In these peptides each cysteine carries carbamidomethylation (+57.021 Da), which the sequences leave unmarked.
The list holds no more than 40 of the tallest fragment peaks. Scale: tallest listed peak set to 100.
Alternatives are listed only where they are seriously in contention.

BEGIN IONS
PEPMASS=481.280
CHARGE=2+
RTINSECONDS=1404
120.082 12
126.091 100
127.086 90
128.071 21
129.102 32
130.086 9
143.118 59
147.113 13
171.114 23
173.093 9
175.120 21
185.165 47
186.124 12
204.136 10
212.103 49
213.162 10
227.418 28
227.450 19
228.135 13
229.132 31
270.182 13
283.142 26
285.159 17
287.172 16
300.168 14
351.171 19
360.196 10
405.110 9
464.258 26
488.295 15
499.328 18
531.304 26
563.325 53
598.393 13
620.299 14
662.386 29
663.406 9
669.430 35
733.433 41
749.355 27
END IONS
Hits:
1. GK[Carbamyl]AVVLM[Oxidation]GK: fairly high
Mods: carbamylation on K2 and oxidation on M7
Molecular formula: C41H76N12O12S
Cleavages seen: 7 of 8
Fragment assignments: 129.10: y1-18; 130.09: y1-17; 147.11: y1; 186.12: y2-18; 204.14: y2; 212.10: b2-17; 229.13: b2; 270.18: int(AVV); 283.14: b3-17; 287.17: y3-64; 300.17: b3; 351.17: y3; 360.20: int(VLM[Oxidation]); 464.26: y4; 499.33: y5-64; 563.33: y5; 598.39: y6-64; 662.39: y6; 669.43: y7-64; 733.43: y7

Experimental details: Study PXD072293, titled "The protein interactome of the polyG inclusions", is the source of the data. Sample source (organism): Homo sapiens. Sample conditions: strain: HEK293T; material: cells; genotype: nuclear polyG-EGFP overexpression; treatment: transfection with polyG-EGFP plasmid; time: 48 hours post transfection; extract: purified sarcosyl-insoluble inclusion fraction. The protein sample was treated with trypsin for digestion. Data were collected with HCD fragmentation on timsTOF Pro.